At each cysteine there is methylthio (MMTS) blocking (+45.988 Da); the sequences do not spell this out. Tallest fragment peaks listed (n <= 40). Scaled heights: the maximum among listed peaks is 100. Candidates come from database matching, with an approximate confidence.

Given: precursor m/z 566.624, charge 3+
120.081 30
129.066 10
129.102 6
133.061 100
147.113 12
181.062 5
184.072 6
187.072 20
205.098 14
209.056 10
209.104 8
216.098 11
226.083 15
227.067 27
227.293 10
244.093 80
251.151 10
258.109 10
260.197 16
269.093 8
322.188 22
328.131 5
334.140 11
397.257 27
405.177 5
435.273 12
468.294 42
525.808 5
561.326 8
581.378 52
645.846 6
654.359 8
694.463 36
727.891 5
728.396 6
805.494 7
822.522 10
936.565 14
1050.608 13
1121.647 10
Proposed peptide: DQFGEANNQIIAHLK (confidence 0.99)
Modifications: none
Chemical formula: C74H116N22O24
Cleavages seen: 12 of 14
Precursor neutral mass: 1696.850 Da
Stretches of unproven order: D1-Q2, G4-E5
Assignments: 244.093 = b2; 581.378 = y5; 468.294 = y4; 694.463 = y6; 120.081 = imm F; 397.257 = y3; 227.067 = b2-NH3; 322.188 = int IAH; 187.072 = int GE; 260.197 = y2; 226.083 = b2-H2O; 936.565 = y8; 205.098 = int FG; 1050.608 = y9; 435.273 = int IIAH; 147.113 = y1; 334.140 = int FGE; 216.098 = a2; 822.522 = y7; 1121.647 = y10; 258.109 = int GEA; 251.151 = int HL; 654.359 = y12^2; 209.104 = int AH; 561.326 = y10^2; 805.494 = y7-NH3; 645.846 = y12-NH3^2; 728.396 = y13^2 iso1; 129.102 = y1-H2O; 525.808 = y9^2; 727.891 = y13^2; 405.177 = int FGEA

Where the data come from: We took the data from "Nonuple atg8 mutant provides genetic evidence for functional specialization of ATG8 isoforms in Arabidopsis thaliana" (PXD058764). The sample was obtained from Arabidopsis thaliana. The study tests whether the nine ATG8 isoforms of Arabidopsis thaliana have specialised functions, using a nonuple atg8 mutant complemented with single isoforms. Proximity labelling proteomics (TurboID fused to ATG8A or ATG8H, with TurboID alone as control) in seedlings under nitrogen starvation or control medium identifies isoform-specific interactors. Experimental condition: strain: Col-0; material: seedlings, 7-day-old; extract: streptavidin pull-down of biotinylated proteins, on-bead trypsin digest. Protease for the digest: trypsin. MS2 spectra: HCD, acquired on Orbitrap Exploris 480.